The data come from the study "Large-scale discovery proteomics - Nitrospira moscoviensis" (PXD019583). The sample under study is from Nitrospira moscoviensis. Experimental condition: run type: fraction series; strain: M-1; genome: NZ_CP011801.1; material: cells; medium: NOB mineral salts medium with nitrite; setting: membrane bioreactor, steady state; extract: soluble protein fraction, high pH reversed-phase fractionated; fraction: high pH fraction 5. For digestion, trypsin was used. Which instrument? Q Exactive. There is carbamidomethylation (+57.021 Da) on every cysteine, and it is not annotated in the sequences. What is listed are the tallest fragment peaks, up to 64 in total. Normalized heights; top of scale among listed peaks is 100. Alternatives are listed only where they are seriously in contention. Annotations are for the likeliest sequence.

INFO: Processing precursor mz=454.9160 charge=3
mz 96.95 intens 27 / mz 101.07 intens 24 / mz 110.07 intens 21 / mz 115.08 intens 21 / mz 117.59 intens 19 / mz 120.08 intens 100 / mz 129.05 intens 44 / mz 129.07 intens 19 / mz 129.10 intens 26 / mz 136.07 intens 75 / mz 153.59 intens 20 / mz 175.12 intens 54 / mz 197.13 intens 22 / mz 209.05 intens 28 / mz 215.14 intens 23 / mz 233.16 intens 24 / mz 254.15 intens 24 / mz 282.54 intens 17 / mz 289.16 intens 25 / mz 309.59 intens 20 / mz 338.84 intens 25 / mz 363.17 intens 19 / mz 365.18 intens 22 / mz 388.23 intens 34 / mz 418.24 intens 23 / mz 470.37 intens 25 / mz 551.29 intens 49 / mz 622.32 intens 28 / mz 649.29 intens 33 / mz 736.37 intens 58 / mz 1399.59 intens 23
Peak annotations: 175.12 y1 | 289.16 y2 | 388.23 y3 | 551.29 y4 | 622.32 y5 | 736.37 y7 | 215.14 a2 | 136.07 Y immonium
Potential peptides:
  ELGTLLGGAYVNR [99%]
PTMs: none | Molecular formula: C60H99N17O19 | Intensity explained: 36% | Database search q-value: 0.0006 | Source protein: Multidrug efflux system protein (NITMOv2_0022, A0A0K2G680) | Precursor neutral mass: 1361.726 Da | Residues the ladder does not order: E1-L6